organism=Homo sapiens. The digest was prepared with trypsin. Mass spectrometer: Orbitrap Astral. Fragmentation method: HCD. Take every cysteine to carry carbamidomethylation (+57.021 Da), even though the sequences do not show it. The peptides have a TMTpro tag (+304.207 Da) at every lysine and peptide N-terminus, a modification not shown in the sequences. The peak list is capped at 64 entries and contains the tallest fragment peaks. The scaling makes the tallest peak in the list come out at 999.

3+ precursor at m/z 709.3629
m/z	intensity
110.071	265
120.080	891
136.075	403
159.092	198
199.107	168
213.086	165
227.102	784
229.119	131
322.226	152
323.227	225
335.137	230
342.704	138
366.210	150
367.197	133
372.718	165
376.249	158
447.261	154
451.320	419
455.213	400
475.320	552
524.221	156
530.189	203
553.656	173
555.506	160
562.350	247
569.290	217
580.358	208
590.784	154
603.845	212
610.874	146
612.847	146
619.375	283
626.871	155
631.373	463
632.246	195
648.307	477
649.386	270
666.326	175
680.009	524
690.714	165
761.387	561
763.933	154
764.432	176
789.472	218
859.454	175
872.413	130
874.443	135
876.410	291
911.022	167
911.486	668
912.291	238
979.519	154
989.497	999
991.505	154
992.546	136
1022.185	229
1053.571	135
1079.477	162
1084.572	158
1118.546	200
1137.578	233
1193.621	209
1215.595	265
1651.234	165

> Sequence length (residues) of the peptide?
It contains 17 residues.

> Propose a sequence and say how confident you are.
AVSSFDPEIDLSNQSGR (confidence 0.99)

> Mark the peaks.
989.50	y9
120.08	imm F
911.49	b6
761.39	y7
475.32	b2
648.31	y6
631.37	b4-H2O
455.21	DPEI internal
876.41	y8
649.39	b4
1215.60	y11
562.35	b3
1137.58	b8
1118.55	y10
376.25	b1

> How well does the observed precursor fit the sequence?
From the calculated m/z, 709.3610, an error of +2.7 ppm follows.

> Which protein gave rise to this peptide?
Receptor-type tyrosine-protein phosphatase mu (PTPRM, P28827), residues 522 to 538.